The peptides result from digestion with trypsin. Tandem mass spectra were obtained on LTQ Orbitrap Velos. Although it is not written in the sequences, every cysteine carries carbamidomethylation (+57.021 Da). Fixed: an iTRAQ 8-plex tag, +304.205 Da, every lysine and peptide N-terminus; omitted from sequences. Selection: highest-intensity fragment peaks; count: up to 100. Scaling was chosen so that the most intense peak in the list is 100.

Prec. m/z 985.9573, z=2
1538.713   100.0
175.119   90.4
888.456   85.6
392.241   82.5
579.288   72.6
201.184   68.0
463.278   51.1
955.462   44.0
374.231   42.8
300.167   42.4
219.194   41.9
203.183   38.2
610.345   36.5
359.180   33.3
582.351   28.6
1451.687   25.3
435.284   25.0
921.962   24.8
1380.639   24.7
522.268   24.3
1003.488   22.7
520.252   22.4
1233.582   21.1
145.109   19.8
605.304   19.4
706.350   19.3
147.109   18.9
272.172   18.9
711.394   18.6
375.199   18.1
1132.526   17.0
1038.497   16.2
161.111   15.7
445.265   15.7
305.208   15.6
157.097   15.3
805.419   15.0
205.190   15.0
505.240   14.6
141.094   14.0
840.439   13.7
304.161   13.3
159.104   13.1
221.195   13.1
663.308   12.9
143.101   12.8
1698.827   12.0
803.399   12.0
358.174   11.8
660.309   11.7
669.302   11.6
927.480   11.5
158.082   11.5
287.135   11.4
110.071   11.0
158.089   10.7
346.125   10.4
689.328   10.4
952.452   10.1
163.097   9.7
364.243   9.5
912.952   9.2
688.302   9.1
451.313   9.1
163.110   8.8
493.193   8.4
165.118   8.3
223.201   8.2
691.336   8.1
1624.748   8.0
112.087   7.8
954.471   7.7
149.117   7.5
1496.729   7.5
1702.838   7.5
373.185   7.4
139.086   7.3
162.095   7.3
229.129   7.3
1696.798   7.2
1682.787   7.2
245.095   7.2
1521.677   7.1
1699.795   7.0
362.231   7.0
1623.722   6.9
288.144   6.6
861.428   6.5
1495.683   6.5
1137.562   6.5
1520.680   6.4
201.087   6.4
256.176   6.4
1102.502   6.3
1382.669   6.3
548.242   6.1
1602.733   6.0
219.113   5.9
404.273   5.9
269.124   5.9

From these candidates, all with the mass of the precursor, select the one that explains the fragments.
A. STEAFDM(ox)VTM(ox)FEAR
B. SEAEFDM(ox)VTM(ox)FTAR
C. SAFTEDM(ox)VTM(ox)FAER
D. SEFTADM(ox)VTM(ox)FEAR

C (SAFTEDM(ox)VTM(ox)FAER).

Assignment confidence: very strong
Peak identities: immonium R-NH3 112.087 | y(1) 175.119 | y(2)-NH3 287.135 | y(2) 304.161 | int(TED) 346.125 | y(3)-NH3 358.174 | a(1) 364.243 | y(3) 375.199 | b(1) 392.241 | a(2) 435.284 | b(2)-H2O 445.265 | b(2) 463.278 | int(FTED) 493.193 | y(4)-NH3 505.240 | y(4) 522.268 | a(3) 582.351 | y(5)-CH4SO 605.304 | b(3) 610.345 | y(5) 669.302 | y(6)-CH4SO 706.350 | b(4) 711.394 | y(7)-CH4SO 805.419 | b(5) 840.439 | y(8)-CH4SO 952.452 | b(6) 955.462 | b(7)-CH4SO 1038.497 | b(7) 1102.502